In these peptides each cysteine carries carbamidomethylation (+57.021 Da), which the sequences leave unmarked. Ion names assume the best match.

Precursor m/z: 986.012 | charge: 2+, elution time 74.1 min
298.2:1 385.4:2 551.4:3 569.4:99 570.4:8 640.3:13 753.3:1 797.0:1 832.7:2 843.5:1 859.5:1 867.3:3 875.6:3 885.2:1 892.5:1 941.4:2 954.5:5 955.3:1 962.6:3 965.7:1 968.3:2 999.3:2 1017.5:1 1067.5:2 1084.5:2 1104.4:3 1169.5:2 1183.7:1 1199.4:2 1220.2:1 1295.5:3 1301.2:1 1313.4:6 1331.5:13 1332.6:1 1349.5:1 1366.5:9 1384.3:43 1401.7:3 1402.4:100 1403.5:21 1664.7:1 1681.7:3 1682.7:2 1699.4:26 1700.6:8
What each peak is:
551.4,y5-H2O
569.4,y5
570.4,y5 iso1
640.3,y6
753.3,y7
867.3,y8
954.5,y9
1067.5,y10
1104.4,b13
1295.5,y12
1313.4,b15-H2O
1331.5,b15
1332.6,b15 iso1
1366.5,y13
1384.3,b16-H2O
1402.4,b16
1403.5,b16 iso1
1681.7,b19-H2O
1699.4,b19
1700.6,b19 iso1
Suggested sequence: GGSSSASAAEVISNLAPSIPR (near certain)
PTMs: none | Theoretical neutral mass: 1970.0069 Da | Share of listed intensity explained: 90% | From protein: Major ampullate spidroin 3B variant 1 (MaSp3B1, A0A8X6QY90) | Residues: 1063-1083 | Organism: Nephila pilipes | Precursor neutral mass: 1970.009 Da | Stretches of unproven order: G1-A8, E10-V11, P17-I19, P20-R21

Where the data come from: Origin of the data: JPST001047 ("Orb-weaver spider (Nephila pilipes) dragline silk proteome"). The sample analysed here came from Nephila pilipes. The proteins underwent trypsin digestion. Tandem mass spectra were obtained on LTQ Orbitrap. Fragment masses are of low resolution, good to about 0.5 m/z.